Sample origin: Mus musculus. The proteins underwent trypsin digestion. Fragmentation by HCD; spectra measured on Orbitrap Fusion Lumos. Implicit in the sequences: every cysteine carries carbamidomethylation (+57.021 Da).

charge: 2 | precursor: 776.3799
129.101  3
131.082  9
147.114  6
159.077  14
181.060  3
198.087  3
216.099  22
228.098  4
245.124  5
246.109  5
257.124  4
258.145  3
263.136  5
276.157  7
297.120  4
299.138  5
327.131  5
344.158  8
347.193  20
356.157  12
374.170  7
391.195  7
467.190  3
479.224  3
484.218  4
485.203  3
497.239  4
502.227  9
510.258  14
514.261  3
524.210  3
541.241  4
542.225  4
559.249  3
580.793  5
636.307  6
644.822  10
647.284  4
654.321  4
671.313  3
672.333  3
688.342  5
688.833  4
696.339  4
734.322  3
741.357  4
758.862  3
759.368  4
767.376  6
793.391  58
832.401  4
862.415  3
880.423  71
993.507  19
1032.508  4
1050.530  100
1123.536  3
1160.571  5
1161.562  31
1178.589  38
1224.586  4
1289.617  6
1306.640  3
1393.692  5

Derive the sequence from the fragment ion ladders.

The precursor's neutral mass is 1550.745 Da, given m/z 776.3799 and charge 2+.

y fragments, read from the C-terminus, starting with one water and one proton (19.018):
y1 147.114: +128.096 = K
y2 276.157: +129.043 = E
y3 347.193: +71.036 = A
y4 510.258: +163.065 = Y
y5 696.339: +186.081 = W
y6 793.391: +97.052 = P
y7 880.423: +87.032 = S
y8 993.507: +113.084 = L/I
y9 1050.530: +57.023 = G
y10 1178.589: +128.059 = Q
y11 1306.640: +128.051 = Q
y12 1393.692: +87.052 = S
How far from the last y ion to MH+? 158.06 = a gap that may be A + S, or G + T (this step gives no order)

The b series goes from the N-terminus, and its starting value is a proton (1.007):
b2 159.077: +158.070 = a gap that may be A + S, or G + T (this step gives no order)
b3 246.109: +87.032 = S
b4 374.170: +128.061 = Q
b5 502.227: +128.057 = Q
b6 559.249: +57.022 = G
b7 672.333: +113.084 = L/I
b8 759.368: +87.035 = S

Combined: [158.070]SQQGLSPWYAEK. These steps give only the mass of each gap. L stands for leucine or isoleucine, which have the same mass.

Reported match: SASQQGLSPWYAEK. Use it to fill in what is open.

158.070 = SA (calculated 158.069)
Whole peptide: calculated 1550.737 Da, measured 1550.745.

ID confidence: 99%
Fragment annotation:
1050.530  y9
880.423  y7
793.391  y6
1178.589  y10
1161.562  y10-17
216.099  internal SQ
347.193  y3
993.507  y8
510.258  y4
159.077  b2
356.157  b4-18
644.822  y11-18^2+
502.227  b5
131.082  a2
344.158  internal SQQ
374.170  b4
276.157  y2
147.114  y1
1289.617  y11-17
767.376  precursor-18^2+
1160.571  y10-18
246.109  b3
580.793  y10-18^2+
688.342  y12-18^2+
1393.692  y12
759.368  b8
654.321  b7-18
696.339  y5
484.218  b5-18
541.241  b6-18
257.124  internal QQ
647.284  internal PWYAE
741.357  b8-18
688.833  y12-17^2+
228.098  b3-18
542.225  b6-17
129.101  y1-18
862.415  y7-18
258.145  y2-18
1306.640  y11
559.249  b6
672.333  b7
198.087  internal SQ-18
485.203  b5-17